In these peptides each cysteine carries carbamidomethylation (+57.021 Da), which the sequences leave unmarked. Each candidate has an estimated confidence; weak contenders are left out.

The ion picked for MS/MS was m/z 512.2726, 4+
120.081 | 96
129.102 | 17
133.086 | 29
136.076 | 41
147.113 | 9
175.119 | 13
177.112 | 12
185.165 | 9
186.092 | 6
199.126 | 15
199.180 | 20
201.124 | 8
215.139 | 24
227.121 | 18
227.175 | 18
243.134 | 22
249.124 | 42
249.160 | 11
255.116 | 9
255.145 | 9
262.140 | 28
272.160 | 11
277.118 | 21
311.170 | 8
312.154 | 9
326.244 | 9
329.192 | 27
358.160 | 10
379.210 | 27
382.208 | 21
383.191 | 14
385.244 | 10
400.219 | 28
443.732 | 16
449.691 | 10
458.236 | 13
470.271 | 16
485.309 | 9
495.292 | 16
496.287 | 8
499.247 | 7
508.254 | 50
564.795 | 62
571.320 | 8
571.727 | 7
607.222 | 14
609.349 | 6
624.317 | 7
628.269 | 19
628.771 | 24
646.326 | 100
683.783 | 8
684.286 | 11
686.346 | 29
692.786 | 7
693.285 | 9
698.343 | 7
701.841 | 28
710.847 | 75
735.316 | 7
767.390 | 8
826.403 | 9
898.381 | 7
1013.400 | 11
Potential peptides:
1. QSLAIIEYLEEMRPTPR (99%)
PTMs: none; Calculated mass: 2045.0616 Da; Intensity explained: 52%; Backbone bonds with an ion: 10 of 16; Organism: Homo sapiens; Measured neutral mass: 2045.061 Da; Residues the ladder does not order: Q1-A4, M12-R13, P14-P16
Peak annotations:
y10++ 646.326
y11++ 710.847
y9++ 564.795
y8++ 508.254
immonium Y 136.076
y11-H2O++ 701.841
b4 400.219
y6++ 379.210
internal-IE-CO 215.139
internal-IE 243.134
b4-H2O 382.208
internal-II-CO 199.180
internal-II 227.175
y7++ 443.732
y4 470.271
b5-H2O 495.292
b4-NH3 383.191
y1 175.119
internal-SLA 272.160
internal-SLAI 385.244
b3-NH3 312.154
y2-NH3 255.145
y12++ 767.390
internal-SL 201.124
b3-H2O 311.170
y8-H2O++ 499.247

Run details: The material is from Homo sapiens. Peptides were fragmented with HCD.